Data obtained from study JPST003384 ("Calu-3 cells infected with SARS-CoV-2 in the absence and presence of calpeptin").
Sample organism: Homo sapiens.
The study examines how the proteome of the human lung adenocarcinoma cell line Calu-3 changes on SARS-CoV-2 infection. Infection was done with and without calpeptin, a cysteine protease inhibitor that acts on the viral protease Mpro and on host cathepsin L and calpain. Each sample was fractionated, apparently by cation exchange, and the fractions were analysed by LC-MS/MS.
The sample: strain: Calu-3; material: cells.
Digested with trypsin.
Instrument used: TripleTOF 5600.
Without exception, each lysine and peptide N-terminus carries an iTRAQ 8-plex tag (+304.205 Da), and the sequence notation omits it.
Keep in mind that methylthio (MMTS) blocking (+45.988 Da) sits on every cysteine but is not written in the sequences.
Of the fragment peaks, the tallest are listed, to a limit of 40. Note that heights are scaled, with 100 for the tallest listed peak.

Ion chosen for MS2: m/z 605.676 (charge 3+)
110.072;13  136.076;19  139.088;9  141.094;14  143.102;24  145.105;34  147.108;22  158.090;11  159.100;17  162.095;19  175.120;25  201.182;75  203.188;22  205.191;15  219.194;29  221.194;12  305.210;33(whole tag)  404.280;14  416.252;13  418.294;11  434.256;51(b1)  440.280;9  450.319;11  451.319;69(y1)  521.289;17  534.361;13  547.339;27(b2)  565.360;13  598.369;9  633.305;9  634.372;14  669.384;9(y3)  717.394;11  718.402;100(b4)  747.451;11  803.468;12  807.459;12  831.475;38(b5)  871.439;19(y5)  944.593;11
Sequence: EIGNIISDAM[Oxidation]K
Reliability: very strong, 99%
Matched intensity: 39%
Bonds covered: 7 of 10
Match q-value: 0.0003
From protein: 60 kDa heat shock protein, mitochondrial (HSPD1, P10809)
Location: 181-191
Organism: Homo sapiens
Stretches of unproven order: G3-N4, S7-D8, A9-M10